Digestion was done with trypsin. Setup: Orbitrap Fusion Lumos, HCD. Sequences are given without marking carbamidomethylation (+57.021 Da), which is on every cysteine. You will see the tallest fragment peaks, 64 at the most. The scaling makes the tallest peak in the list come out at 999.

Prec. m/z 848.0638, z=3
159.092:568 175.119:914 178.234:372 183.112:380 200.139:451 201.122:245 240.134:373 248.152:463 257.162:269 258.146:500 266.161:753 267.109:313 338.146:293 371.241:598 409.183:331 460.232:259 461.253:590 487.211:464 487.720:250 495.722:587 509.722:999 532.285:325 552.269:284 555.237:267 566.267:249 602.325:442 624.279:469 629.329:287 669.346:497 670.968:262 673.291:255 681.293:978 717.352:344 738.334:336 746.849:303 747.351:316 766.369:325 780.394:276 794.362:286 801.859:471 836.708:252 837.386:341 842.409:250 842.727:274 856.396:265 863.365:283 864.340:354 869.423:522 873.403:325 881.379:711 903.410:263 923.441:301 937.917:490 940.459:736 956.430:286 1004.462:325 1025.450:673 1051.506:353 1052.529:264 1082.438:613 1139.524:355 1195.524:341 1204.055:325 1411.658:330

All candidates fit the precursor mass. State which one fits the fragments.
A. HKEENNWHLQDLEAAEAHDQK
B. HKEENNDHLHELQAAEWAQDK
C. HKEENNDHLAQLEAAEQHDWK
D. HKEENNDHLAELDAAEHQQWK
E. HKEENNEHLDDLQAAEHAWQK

E = HKEENNEHLDDLQAAEHAWQK.

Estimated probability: 99%
Interpreted peaks:
- immonium W, 159.092
- b2-H2O, 248.152
- y2-H2O, 257.162
- y2-NH3, 258.146
- b2, 266.161
- internal-EH, 267.109
- internal-AEH, 338.146
- internal-AAEH, 409.183
- y3, 461.253
- b8²⁺, 509.722
- y4, 532.285
- b9²⁺, 566.267
- y5, 669.346
- b11²⁺, 681.293
- y6-H2O, 780.394
- b13²⁺, 801.859
- b14²⁺, 837.386
- b7-H2O, 863.365
- b7-NH3, 864.340
- y7, 869.423
- b7, 881.379
- y8-NH3, 923.441
- y8, 940.459
- y9-NH3, 1051.506
- y12, 1411.658